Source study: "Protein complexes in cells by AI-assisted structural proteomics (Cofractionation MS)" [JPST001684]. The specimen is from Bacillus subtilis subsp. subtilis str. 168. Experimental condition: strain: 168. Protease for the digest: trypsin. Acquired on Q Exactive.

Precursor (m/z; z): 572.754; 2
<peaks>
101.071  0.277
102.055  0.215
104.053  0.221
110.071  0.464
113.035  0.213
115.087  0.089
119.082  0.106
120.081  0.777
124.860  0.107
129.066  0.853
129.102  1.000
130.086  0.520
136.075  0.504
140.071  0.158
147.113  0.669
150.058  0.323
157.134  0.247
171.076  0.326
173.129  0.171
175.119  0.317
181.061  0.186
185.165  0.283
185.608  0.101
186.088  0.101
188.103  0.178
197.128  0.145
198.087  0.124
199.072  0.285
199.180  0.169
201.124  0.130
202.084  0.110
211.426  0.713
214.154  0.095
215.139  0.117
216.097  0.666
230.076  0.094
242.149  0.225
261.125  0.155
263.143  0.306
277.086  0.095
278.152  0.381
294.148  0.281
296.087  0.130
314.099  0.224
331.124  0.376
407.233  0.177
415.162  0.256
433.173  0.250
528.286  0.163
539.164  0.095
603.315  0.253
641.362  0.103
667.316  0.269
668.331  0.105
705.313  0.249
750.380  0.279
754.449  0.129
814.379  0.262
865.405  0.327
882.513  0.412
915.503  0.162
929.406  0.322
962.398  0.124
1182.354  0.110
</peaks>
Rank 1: TNDFMEIM(+15.99)K (strong, 85%) / TNDFM(+15.99)EIMK (very weak, 10%)
PTMs: oxidation on M8
Monoisotopic mass: 1143.4940 Da
Precursor neutral mass: 1143.493 Da
Residues whose order the peaks leave open: T1-N2, M5-E6
Marked peaks for the leading candidate: immonium E = 102.055; immonium M = 104.053; immonium F = 120.081; y1-H2O = 129.102; y1-NH3 = 130.086; y1 = 147.113; a2 = 188.103; b2-H2O = 198.087; b2-NH3 = 199.072; b2 = 216.097; y2 = 294.148; b3-NH3 = 314.099; b3 = 331.124; y3 = 407.233; y5-CH4SO = 603.315; y5 = 667.316; y6-CH4SO = 750.380; y6 = 814.379; y7 = 929.406